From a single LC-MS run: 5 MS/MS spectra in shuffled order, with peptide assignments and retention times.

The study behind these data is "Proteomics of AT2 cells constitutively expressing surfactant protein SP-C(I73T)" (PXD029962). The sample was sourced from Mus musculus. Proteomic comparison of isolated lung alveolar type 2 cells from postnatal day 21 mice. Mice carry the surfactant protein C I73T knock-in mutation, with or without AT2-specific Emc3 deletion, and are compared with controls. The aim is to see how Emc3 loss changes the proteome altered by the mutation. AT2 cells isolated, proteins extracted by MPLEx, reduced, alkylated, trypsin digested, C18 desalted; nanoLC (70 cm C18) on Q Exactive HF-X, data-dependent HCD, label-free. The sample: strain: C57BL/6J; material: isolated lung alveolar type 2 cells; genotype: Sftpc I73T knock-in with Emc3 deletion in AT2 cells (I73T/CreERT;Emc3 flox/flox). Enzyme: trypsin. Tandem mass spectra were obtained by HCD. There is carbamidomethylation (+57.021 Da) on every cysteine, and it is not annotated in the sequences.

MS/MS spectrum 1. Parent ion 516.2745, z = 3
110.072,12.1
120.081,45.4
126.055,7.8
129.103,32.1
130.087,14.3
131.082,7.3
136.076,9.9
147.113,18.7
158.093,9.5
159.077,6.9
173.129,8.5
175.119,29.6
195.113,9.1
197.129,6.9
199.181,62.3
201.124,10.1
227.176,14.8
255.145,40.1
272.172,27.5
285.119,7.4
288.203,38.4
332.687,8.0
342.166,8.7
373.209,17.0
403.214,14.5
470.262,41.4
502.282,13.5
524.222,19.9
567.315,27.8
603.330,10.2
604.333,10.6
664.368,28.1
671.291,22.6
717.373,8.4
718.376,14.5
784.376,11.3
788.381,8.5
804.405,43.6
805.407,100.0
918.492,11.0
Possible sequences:
* HSQNGFIVPPPPEK (near certain)
Assigned peaks:
110.072,12.1 <H immonium>
120.081,45.4 <F immonium>
126.055,7.8 <?>
129.103,32.1 <y1-H2O>
130.087,14.3 <y1-NH3>
131.082,7.3 <?>
136.076,9.9 <?>
147.113,18.7 <y1>
158.093,9.5 <?>
159.077,6.9 <?>
173.129,8.5 <?>
175.119,29.6 <?>
195.113,9.1 <?>
197.129,6.9 <?>
199.181,62.3 <?>
201.124,10.1 <?>
227.176,14.8 <?>
255.145,40.1 <?>
272.172,27.5 <?>
285.119,7.4 <?>
288.203,38.4 <?>
332.687,8.0 <y6²⁺>
342.166,8.7 <?>
373.209,17.0 <y3>
403.214,14.5 <?>
470.262,41.4 <y4>
502.282,13.5 <?>
524.222,19.9 <b5>
567.315,27.8 <y5>
603.330,10.2 <?>
604.333,10.6 <?>
664.368,28.1 <y6>
671.291,22.6 <b6>
717.373,8.4 <?>
718.376,14.5 <?>
784.376,11.3 <b7>
788.381,8.5 <?>
804.405,43.6 <?>
805.407,100.0 <?>
918.492,11.0 <?>
tR = 55.4 min

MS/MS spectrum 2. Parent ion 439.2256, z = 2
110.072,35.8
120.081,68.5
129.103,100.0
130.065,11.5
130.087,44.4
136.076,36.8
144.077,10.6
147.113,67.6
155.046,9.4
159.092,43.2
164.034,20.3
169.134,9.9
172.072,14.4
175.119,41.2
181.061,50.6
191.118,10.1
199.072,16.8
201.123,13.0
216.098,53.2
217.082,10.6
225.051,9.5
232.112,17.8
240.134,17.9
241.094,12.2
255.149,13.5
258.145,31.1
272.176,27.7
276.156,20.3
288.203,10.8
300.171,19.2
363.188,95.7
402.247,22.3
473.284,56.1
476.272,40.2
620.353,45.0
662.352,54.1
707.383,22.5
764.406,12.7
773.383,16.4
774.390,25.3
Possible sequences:
* SQWLSEK (near certain)
Assigned peaks:
110.072,35.8 <?>
120.081,68.5 <?>
129.103,100.0 <y1-H2O>
130.065,11.5 <?>
130.087,44.4 <y1-NH3>
136.076,36.8 <?>
144.077,10.6 <?>
147.113,67.6 <y1>
155.046,9.4 <?>
159.092,43.2 <W immonium>
164.034,20.3 <?>
169.134,9.9 <?>
172.072,14.4 <?>
175.119,41.2 <?>
181.061,50.6 <?>
191.118,10.1 <?>
199.072,16.8 <b2-NH3>
201.123,13.0 <?>
216.098,53.2 <b2>
217.082,10.6 <?>
225.051,9.5 <?>
232.112,17.8 <?>
240.134,17.9 <?>
241.094,12.2 <?>
255.149,13.5 <?>
258.145,31.1 <y2-H2O>
272.176,27.7 <?>
276.156,20.3 <y2>
288.203,10.8 <?>
300.171,19.2 <?>
363.188,95.7 <y3>
402.247,22.3 <?>
473.284,56.1 <?>
476.272,40.2 <y4>
620.353,45.0 <?>
662.352,54.1 <y5>
707.383,22.5 <?>
764.406,12.7 <?>
773.383,16.4 <y6-NH3>
774.390,25.3 <?>
tR = 35.2 min

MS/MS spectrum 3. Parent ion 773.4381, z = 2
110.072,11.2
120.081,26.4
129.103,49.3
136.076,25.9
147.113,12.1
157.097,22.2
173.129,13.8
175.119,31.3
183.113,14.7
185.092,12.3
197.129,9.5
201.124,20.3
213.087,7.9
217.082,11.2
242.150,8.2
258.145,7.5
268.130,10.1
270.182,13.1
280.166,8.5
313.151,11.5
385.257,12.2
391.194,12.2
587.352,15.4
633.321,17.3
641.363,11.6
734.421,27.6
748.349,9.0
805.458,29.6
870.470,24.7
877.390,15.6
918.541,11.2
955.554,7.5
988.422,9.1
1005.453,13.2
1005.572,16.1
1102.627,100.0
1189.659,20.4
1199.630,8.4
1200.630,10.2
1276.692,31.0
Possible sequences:
* GVLSSPSLAFTTPIR (near certain)
Assigned peaks:
110.072,11.2 <?>
120.081,26.4 <F immonium>
129.103,49.3 <a2>
136.076,25.9 <?>
147.113,12.1 <?>
157.097,22.2 <b2>
173.129,13.8 <internal LS-CO>
175.119,31.3 <y1>
183.113,14.7 <internal LS-H2O>
185.092,12.3 <internal SP>
197.129,9.5 <?>
201.124,20.3 <internal LS>
213.087,7.9 <?>
217.082,11.2 <?>
242.150,8.2 <?>
258.145,7.5 <?>
268.130,10.1 <?>
270.182,13.1 <b3>
280.166,8.5 <?>
313.151,11.5 <?>
385.257,12.2 <y3>
391.194,12.2 <?>
587.352,15.4 <y5>
633.321,17.3 <?>
641.363,11.6 <?>
734.421,27.6 <y6>
748.349,9.0 <?>
805.458,29.6 <y7>
870.470,24.7 <?>
877.390,15.6 <?>
918.541,11.2 <y8>
955.554,7.5 <?>
988.422,9.1 <?>
1005.453,13.2 <?>
1005.572,16.1 <y9>
1102.627,100.0 <y10>
1189.659,20.4 <y11>
1199.630,8.4 <?>
1200.630,10.2 <?>
1276.692,31.0 <y12>
tR = 106.1 min

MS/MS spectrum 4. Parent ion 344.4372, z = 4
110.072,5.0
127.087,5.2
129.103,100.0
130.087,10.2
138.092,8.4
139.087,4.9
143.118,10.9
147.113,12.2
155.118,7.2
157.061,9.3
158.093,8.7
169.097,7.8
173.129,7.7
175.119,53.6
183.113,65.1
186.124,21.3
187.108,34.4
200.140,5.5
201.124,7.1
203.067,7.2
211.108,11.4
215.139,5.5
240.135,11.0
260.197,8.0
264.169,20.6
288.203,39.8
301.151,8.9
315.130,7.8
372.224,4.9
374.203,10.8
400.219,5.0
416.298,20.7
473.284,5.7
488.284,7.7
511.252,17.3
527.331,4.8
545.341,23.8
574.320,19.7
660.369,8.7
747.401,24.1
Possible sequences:
* EVGKDVSDEKLR (near certain)
Assigned peaks:
110.072,5.0 <?>
127.087,5.2 <?>
129.103,100.0 <?>
130.087,10.2 <?>
138.092,8.4 <?>
139.087,4.9 <?>
143.118,10.9 <?>
147.113,12.2 <?>
155.118,7.2 <?>
157.061,9.3 <?>
158.093,8.7 <y1-NH3>
169.097,7.8 <?>
173.129,7.7 <?>
175.119,53.6 <y1>
183.113,65.1 <?>
186.124,21.3 <?>
187.108,34.4 <?>
200.140,5.5 <y3-NH3²⁺>
201.124,7.1 <a2>
203.067,7.2 <?>
211.108,11.4 <b2-H2O>
215.139,5.5 <?>
240.135,11.0 <?>
260.197,8.0 <?>
264.169,20.6 <y4-H2O²⁺>
288.203,39.8 <y2>
301.151,8.9 <internal GKD>
315.130,7.8 <?>
372.224,4.9 <?>
374.203,10.8 <y6²⁺>
400.219,5.0 <internal VGKD>
416.298,20.7 <y3>
473.284,5.7 <?>
488.284,7.7 <?>
511.252,17.3 <b5-H2O>
527.331,4.8 <y4-H2O>
545.341,23.8 <y4>
574.320,19.7 <?>
660.369,8.7 <y5>
747.401,24.1 <y6>
tR = 15.6 min

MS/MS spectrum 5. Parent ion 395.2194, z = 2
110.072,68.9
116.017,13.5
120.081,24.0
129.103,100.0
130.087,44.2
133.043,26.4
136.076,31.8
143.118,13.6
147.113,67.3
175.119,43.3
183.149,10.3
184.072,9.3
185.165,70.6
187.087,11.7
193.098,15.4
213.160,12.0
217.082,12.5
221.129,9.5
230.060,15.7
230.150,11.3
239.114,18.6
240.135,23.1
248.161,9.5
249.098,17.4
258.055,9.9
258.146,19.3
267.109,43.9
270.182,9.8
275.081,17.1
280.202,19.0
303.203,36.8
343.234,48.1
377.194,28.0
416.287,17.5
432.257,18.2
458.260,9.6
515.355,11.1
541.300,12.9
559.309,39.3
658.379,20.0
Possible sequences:
* CNVIGVK (near certain)
Assigned peaks:
110.072,68.9 <?>
116.017,13.5 <?>
120.081,24.0 <?>
129.103,100.0 <y1-H2O>
130.087,44.2 <y1-NH3>
133.043,26.4 <a1>
136.076,31.8 <?>
143.118,13.6 <?>
147.113,67.3 <y1>
175.119,43.3 <?>
183.149,10.3 <?>
184.072,9.3 <?>
185.165,70.6 <?>
187.087,11.7 <?>
193.098,15.4 <?>
213.160,12.0 <?>
217.082,12.5 <?>
221.129,9.5 <?>
230.060,15.7 <?>
230.150,11.3 <?>
239.114,18.6 <?>
240.135,23.1 <?>
248.161,9.5 <?>
249.098,17.4 <?>
258.055,9.9 <b2-NH3>
258.146,19.3 <?>
267.109,43.9 <?>
270.182,9.8 <internal VIG>
275.081,17.1 <b2>
280.202,19.0 <?>
303.203,36.8 <y3>
343.234,48.1 <?>
377.194,28.0 <?>
416.287,17.5 <y4>
432.257,18.2 <?>
458.260,9.6 <?>
515.355,11.1 <y5>
541.300,12.9 <?>
559.309,39.3 <?>
658.379,20.0 <?>
tR = 25.5 min